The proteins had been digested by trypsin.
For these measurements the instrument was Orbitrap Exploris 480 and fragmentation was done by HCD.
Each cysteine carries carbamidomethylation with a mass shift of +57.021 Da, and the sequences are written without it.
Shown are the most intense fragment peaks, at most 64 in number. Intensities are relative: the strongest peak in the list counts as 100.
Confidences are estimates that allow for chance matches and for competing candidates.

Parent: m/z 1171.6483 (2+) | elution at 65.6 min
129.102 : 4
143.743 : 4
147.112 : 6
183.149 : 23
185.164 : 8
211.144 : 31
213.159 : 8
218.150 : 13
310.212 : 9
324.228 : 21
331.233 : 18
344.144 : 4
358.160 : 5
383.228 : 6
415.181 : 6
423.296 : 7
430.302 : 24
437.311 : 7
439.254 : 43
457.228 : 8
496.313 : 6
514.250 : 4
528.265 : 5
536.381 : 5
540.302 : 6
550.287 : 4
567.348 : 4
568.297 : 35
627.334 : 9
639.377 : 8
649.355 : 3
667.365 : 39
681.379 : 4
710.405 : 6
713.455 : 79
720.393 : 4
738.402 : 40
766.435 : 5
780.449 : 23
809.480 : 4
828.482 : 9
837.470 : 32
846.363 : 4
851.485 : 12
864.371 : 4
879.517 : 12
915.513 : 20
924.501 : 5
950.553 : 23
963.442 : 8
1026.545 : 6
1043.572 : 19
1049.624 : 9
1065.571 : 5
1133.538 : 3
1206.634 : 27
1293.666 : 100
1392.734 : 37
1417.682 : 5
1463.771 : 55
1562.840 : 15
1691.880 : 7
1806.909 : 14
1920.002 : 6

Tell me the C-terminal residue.
K (lysine).

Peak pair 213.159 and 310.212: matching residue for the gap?
The separation is 97.053, consistent with proline (P) at residue mass 97.053.

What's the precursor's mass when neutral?
Computed: 2341.282 Da. Method: (m/z − 1.00728) × 2.

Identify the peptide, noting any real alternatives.
LVPILDEVAVSYQSDPSVVIAK
Posterior probability: 99%
Lower-ranked matches: none

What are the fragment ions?
1293.666 y12
713.455 y7
1463.771 y14
439.254 int PILD
667.365 int PILDEV
1392.734 y13
568.297 int PILDE
211.144 int PI
1206.634 y11
430.302 y4
183.149 int PI-CO
780.449 b7
950.553 b9
324.228 int PIL
915.513 y9
1043.572 y10
331.233 y3
1562.840 y15
1806.909 y17
218.150 y2
879.517 b8
310.212 b3
1049.624 b10
828.482 y8
213.159 b2
457.228 int LDEV
185.164 a2
1691.880 y16
423.296 b4
147.112 y1
1920.002 y18
415.181 int DEVA
1026.545 y10-NH3
496.313 int PSVVI
383.228 int PSVV
1065.571 y20 2+
358.160 int LDE
536.381 b5
129.102 y1-H2O
344.144 int DEV
567.348 int PSVVIA

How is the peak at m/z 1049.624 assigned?
It is b10 at m/z 1049.624: the first 10 residues (LVPILDEVAV), charge 1+.

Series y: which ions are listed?
y1, y2, y3, y4, y7, y8, y9, y10, y11, y12, y13, y14, y15, y16, y17, y18 and y20.

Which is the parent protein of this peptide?
protein disulfide-isomerase (HID58_025881, A0ABQ8CMD7, Brassica napus), residues 439 to 460 (shared; other genes: 9).

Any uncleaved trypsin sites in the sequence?
No missed cleavages.